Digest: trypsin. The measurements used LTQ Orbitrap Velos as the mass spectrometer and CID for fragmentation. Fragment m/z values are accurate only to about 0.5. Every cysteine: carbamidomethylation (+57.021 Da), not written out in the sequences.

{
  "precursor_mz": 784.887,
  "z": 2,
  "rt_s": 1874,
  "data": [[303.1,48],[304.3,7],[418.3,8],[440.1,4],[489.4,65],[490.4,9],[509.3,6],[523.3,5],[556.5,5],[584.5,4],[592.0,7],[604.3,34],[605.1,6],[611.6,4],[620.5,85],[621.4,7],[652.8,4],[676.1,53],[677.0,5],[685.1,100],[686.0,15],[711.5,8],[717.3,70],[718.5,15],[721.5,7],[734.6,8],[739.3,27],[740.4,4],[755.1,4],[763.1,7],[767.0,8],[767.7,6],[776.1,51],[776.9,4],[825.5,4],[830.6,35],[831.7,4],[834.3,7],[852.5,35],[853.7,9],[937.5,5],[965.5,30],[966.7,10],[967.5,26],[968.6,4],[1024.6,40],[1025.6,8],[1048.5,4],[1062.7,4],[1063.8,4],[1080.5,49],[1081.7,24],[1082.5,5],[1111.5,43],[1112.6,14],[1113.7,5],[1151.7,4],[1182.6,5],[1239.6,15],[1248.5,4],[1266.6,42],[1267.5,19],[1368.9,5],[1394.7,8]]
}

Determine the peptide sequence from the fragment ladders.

The precursor is at m/z 784.887, its charge is 2+, and its neutral mass is 1567.759 Da.

y series read C-terminus first; origin at water plus a proton (19.018):
y? 303.1: +284.1 = a gap that could be F + H, or H + M(+15.99), or K/Q + R
y? 418.3: +115.2 = D
y? 489.4: +71.1 = A
y? 604.3: +114.9 = D
y? 717.3: +113.0 = L/I
y? 830.6: +113.3 = L/I
y? 967.5: +136.9 = H
y? 1024.6: +57.1 = G
y? 1111.5: +86.9 = S
y? 1182.6: +71.1 = A
y? 1239.6: +57.0 = G
Delta (MH+ - last y): 329.2 = a gap, left open

b series read N-terminus first; origin at a proton (1.007):
b? 739.3: +738.3 = a gap, left open
b? 852.5: +113.2 = L/I
b? 965.5: +113.0 = L/I
b? 1080.5: +115.0 = D
b? 1266.6: +186.1 = a gap that could be W, or A + D, or E + G, or S + V
b? 1394.7: +128.1 = a gap that could be K/Q, or A + G
Between the last b ion and the whole peptide (MH+ - H2O): 156.1 = R

Reading, N- to C-terminus: <329.2>GASGHLLDAD<128.1>R (unresolved stretches are given as masses). L is written for L/I.

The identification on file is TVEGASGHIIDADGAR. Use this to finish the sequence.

329.2: TVE, 329.159 by calculation
128.1: GA, 128.059 by calculation
The peptide's calculated mass is 1567.759 Da.

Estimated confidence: confident, 99%
Assignments: y3 303.1, y4 418.3, b5-H2O 440.1, y5 489.4, y5 iso1 490.4, y12++ 592.0, y6 604.3, y6 iso1 605.1, y13++ 620.5, y14++ 685.1, y7 717.3, y7 iso1 718.5, y15++ 734.6, b8 739.3, b8 iso1 740.4, p-H2O++ 776.1, y8 830.6, y8 iso1 831.7, b9-H2O 834.3, b9 852.5, b9 iso1 853.7, a10 937.5, b10 965.5, b10 iso1 966.7, y9 967.5, y9 iso1 968.6, y10 1024.6, y10 iso1 1025.6, b11 1080.5, b11 iso1 1081.7, y11 1111.5, y11 iso1 1112.6, y12 1182.6, y13 1239.6, b13-H2O 1248.5, b13 1266.6, b13 iso1 1267.5, b15 1394.7